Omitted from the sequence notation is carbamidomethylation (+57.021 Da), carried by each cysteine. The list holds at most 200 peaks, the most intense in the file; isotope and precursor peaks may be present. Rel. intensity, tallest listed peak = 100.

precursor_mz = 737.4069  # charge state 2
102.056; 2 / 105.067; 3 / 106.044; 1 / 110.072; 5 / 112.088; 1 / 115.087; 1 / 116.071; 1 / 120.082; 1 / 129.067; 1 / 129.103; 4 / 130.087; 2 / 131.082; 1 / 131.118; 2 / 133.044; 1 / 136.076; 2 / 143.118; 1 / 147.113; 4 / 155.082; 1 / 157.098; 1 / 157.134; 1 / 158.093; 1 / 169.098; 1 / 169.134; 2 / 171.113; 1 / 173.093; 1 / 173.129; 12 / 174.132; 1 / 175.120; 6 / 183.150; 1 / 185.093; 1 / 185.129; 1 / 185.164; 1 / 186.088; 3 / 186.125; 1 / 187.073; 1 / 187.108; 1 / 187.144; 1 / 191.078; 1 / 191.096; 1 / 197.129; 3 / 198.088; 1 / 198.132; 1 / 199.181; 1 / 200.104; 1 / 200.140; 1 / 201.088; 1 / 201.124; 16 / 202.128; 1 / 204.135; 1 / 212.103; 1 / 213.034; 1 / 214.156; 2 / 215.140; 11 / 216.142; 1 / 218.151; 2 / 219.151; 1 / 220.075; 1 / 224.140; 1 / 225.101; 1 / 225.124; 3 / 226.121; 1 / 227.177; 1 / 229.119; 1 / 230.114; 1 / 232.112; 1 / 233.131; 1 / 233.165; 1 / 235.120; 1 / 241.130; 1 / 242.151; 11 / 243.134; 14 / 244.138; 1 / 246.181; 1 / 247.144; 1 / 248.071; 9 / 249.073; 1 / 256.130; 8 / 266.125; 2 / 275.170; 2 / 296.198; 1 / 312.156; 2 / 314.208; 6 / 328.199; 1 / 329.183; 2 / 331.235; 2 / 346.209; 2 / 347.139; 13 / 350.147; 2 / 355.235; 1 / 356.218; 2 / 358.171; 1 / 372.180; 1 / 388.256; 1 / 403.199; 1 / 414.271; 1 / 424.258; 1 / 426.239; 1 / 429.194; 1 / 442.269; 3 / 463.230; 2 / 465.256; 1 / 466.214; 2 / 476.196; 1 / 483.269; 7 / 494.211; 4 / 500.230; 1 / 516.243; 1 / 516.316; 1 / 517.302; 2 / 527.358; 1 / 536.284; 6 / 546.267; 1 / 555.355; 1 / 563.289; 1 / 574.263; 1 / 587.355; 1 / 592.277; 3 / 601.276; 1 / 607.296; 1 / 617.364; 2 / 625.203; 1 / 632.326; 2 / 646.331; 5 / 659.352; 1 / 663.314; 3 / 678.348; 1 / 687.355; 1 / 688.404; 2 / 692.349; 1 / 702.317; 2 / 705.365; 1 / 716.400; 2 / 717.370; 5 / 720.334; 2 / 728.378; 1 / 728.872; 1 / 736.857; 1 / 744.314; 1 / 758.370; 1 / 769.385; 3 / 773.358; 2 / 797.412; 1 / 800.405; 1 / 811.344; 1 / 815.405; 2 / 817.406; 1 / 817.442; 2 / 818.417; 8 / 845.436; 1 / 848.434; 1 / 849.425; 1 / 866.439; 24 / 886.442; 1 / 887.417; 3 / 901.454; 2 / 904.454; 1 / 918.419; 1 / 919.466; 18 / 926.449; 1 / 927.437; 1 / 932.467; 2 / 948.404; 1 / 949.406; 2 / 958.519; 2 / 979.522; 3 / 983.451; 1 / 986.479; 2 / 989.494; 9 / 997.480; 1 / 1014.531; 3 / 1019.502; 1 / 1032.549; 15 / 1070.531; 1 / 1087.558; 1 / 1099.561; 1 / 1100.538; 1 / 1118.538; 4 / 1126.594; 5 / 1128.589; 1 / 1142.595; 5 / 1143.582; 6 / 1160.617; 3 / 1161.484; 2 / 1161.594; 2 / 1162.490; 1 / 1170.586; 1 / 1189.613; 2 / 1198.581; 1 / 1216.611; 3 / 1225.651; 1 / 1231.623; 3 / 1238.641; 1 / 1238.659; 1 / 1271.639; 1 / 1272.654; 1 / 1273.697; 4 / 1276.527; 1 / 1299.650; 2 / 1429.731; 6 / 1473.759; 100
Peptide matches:
1) SLLQLTTAYHQAK	secure
Molecular formula: C66H108N18O20 | Precursor error: +0.4 ppm | Cleavages seen: 11 of 12 | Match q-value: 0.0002 | Observed mass: 1472.799 Da | Order taken from the database: S1-L2
Peak identities:
919.466 y8
201.124 b2
1032.549 y9
173.129 a2
818.417 y7
483.269 y4
314.208 b3
1143.582 y10-NH3
717.370 y6
1142.595 y10-H2O
646.331 y5
110.072 imm H
1273.697 y11
129.103 y1-H2O
147.113 y1
1160.617 y10
1014.531 y9-H2O
442.269 b4
218.151 y2
346.209 y3
130.087 y1-NH3
329.183 y3-NH3
901.454 y8-H2O
136.076 imm Y
355.235 internal LLQ
1238.659 b11-H2O
500.230 internal AYHQ
296.198 b3-H2O
328.199 y3-H2O
800.405 y7-H2O
555.355 b5
202.128 b2 iso1
424.258 b4-H2O
465.256 y4-H2O
527.358 a5
414.271 a4
174.132 a2 iso1
200.140 y2-H2O

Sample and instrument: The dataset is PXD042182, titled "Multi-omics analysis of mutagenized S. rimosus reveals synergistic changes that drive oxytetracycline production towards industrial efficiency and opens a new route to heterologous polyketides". Source organism: Streptomyces rimosus subsp. rimosus. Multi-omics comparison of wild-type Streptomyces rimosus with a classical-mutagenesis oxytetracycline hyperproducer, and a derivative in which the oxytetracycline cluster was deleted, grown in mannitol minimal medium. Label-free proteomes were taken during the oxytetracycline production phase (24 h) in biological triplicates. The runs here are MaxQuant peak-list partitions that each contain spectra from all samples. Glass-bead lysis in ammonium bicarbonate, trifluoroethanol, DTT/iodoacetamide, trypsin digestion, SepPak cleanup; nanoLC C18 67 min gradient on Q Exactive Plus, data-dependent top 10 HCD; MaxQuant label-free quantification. Experimental condition: material: cells. Peptides were produced with trypsin as the protease. Peaks come from MaxQuant's processed lists, in which most multiply charged fragments are given as 1+.